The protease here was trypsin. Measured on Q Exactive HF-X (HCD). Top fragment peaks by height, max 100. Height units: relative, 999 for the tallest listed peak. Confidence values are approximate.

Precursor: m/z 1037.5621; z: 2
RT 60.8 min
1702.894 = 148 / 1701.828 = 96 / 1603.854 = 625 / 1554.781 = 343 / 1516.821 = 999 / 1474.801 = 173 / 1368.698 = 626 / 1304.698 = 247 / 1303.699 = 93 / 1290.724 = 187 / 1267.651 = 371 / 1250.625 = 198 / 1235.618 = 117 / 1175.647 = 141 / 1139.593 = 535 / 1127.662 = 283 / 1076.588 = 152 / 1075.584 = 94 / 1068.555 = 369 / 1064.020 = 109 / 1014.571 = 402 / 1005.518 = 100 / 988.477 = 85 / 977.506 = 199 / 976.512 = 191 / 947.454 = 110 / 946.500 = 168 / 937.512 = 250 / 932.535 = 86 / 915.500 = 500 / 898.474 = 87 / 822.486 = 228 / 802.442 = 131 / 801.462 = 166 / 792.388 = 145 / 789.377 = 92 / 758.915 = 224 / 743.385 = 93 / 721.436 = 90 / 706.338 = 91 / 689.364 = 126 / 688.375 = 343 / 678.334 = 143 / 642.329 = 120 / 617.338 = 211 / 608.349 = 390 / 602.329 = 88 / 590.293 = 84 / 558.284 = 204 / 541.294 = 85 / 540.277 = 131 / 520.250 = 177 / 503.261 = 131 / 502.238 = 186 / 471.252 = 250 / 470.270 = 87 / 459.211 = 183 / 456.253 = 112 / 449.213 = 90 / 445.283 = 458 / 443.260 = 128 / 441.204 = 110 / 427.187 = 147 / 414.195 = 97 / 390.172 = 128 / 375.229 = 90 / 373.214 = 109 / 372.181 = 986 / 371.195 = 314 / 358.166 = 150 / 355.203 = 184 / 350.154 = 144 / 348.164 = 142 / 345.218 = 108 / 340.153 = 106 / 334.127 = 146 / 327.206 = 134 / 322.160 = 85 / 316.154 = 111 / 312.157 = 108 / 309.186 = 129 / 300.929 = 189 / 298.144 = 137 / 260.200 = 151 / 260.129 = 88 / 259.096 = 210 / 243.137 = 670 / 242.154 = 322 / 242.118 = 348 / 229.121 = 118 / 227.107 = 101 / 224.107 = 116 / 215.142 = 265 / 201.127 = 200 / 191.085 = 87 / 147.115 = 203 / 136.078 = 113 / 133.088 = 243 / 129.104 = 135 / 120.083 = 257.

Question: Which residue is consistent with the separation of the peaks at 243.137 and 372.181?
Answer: Gap 129.044: glutamate (E), residue mass 129.043.

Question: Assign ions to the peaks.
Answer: 147.115: y1 +K | 375.229: y3 +VE | 617.338: y5 +NQ | 688.375: y6 +A | 801.462: y7 +L | 915.500: y8 +N | 1014.571: y9 +V | 1127.662: y10 +L | 1290.724: y11 +Y | 1516.821: y13 +PE | 758.915: y13++ | 1603.854: y14 +S | 243.137: b2 +IE | 372.181: b3 +E | 471.252: b4 +V | 558.284: b5 +S | 947.454: b8 +PEY | 129.104: y1-H2O | 898.474: y8-NH3 | 540.277: b5-H2O | 1554.781: b14-NH3 | 215.142: a2 | 298.144: int. EVS-H2O | 316.154: int. EVS | 327.206: int. LVN | 340.153: int. EEV-H2O | 358.166: int. EEV | 390.172: int. PEY | 602.329: int. PEYLV | 136.078: imm Y

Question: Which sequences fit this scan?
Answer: IEEVSPEYLVNLANQVEK, 0.90

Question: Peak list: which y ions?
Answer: y1, y3, y5, y6, y7, y8, y9, y10, y11, y13 and y14.

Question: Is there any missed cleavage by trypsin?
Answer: None present.

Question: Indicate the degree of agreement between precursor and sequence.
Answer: The mass error is +22.5 ppm, as the calculated m/z is 1037.5388.